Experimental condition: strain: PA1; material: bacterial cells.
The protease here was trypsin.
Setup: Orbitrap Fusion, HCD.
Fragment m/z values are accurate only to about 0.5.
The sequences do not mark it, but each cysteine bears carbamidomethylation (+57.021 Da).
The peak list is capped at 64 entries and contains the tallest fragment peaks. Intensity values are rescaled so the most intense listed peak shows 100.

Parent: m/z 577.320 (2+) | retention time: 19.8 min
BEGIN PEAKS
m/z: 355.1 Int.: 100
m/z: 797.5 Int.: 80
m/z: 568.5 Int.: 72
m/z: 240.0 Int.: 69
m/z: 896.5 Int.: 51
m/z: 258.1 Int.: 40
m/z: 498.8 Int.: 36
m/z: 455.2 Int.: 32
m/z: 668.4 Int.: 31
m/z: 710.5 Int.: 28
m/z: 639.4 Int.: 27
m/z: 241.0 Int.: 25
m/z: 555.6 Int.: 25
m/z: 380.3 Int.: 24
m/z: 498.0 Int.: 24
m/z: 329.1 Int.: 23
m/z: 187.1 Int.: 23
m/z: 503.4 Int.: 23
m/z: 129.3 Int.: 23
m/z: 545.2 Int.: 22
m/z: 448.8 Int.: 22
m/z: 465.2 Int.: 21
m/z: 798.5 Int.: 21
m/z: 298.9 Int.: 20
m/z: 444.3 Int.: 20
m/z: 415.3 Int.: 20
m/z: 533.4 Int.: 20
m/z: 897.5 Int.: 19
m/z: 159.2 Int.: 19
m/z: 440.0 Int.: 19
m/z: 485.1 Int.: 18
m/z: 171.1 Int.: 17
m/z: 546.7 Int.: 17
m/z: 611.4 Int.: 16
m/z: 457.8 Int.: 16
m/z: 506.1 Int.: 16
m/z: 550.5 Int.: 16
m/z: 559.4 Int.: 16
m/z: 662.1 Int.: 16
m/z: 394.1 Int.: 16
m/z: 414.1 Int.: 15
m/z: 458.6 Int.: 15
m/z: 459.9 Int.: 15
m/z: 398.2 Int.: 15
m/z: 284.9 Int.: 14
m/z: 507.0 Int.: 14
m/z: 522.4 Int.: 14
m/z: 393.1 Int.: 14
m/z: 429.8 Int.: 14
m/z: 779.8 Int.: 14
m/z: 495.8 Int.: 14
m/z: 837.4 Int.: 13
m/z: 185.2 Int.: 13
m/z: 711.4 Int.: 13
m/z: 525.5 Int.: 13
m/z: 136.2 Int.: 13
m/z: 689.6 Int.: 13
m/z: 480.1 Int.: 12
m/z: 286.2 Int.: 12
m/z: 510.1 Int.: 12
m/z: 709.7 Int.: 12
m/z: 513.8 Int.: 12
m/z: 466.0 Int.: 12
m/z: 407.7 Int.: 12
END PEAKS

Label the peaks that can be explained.
b2 = 159.2, b3 = 258.1, b5 = 444.3, y9^2 = 448.8, y4 = 455.2, y10^2 = 498.8, parent-H2O^2 = 568.5, y6 = 639.4, y7 = 710.5, y7 M+1 = 711.4, y8 = 797.5, y8 M+1 = 798.5, y9 = 896.5, y9 M+1 = 897.5

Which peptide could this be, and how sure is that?
* ASVVSAAIHGNK: 0.95

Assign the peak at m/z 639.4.
The ion y6 accounts for m/z 639.4: the last 6 residues (AIHGNK), charge 1+.

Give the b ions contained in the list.
b2, b3 and b5.